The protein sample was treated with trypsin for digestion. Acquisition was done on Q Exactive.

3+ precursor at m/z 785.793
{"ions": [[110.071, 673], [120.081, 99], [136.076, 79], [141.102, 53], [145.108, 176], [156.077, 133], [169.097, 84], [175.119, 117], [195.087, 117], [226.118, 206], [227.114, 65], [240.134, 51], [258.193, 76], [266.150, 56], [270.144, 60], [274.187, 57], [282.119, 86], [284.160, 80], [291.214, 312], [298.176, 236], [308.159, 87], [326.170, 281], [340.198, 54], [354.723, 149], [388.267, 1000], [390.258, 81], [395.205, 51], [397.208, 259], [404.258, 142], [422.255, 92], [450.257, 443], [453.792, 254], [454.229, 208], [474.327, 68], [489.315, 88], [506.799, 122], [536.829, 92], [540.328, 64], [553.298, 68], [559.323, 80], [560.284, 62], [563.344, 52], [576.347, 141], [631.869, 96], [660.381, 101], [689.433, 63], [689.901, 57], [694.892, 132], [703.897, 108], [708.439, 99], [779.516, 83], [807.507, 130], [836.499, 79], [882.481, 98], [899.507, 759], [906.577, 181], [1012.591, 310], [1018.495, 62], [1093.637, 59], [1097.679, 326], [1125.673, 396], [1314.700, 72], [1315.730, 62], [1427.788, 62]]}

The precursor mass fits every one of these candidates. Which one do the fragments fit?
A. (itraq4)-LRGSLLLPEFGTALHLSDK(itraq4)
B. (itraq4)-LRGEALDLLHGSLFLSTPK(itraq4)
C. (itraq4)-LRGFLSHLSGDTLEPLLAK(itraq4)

Candidate B, (itraq4)-LRGEALDLLHGSLFLSTPK(itraq4). The counts of b and y ions that match are 3 for A, 17 for B and 2 for C.

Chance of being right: 99%
Fragment annotation: 110.071 imm. H, 120.081 imm. F, 145.108 whole tag, 195.087 internal HG, 258.193 b1, 274.187 y1-NH3, 282.119 internal HGS, 291.214 y1, 388.267 y2, 395.205 internal LHGS, 450.257 b7 2+, 489.315 y3, 506.799 b8 2+, 559.323 y4-NH3, 563.344 b9 2+, 576.347 y4, 631.869 b10 2+, 660.381 b11 2+, 689.433 y5, 694.892 b12-H2O 2+, 703.897 b12 2+, 836.499 y6, 882.481 b7-NH3, 899.507 b7, 1012.591 b8, 1093.637 y9, 1097.679 a9, 1125.673 b9